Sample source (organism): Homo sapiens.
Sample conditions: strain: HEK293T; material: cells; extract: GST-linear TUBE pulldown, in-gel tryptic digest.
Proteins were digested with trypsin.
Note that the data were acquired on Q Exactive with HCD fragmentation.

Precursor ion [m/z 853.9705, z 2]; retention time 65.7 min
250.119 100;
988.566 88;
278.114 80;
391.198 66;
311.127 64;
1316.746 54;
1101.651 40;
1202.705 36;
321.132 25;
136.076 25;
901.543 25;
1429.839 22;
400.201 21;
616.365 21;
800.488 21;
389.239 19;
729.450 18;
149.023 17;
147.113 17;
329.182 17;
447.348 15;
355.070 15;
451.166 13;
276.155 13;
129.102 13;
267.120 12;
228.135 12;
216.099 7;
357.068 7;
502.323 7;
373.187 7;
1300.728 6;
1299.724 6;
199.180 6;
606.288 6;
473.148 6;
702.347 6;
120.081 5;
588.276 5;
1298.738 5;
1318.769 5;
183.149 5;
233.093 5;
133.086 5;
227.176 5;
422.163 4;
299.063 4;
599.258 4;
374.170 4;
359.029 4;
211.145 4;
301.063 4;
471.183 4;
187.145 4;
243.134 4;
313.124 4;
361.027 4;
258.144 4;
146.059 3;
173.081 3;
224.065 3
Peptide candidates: {"NYLNTLSTALNILEK": "99%"}
PTMs: none
Mass error: +0.8 ppm
Bond coverage: 13 of 14
Protein match: E3 ubiquitin-protein ligase RNF31 (RNF31, Q96EP0)
Location: 67-81
Observed mass: 1705.926 Da
Order taken from the database: N1-Y2
Ions assigned: y1-H2O 129.102 | imm. Y 136.076 | y1 147.113 | int IL-CO 199.180 | int NT 216.099 | int IL 227.176 | int LN 228.135 | int LE 243.134 | a2 250.119 | y2-H2O 258.144 | y2 276.155 | b2 278.114 | int LNT 329.182 | b3-H2O 373.187 | b3-NH3 374.170 | y3 389.239 | b3 391.198 | y4 502.323 | b5-H2O 588.276 | b5 606.288 | y5 616.365 | b6-NH3 702.347 | y6 729.450 | y7 800.488 | y8 901.543 | y9 988.566 | y10 1101.651 | y11 1202.705 | y12-H2O 1298.738 | y12-NH3 1299.724 | y12-NH3 iso1 1300.728 | y12 1316.746 | y13 1429.839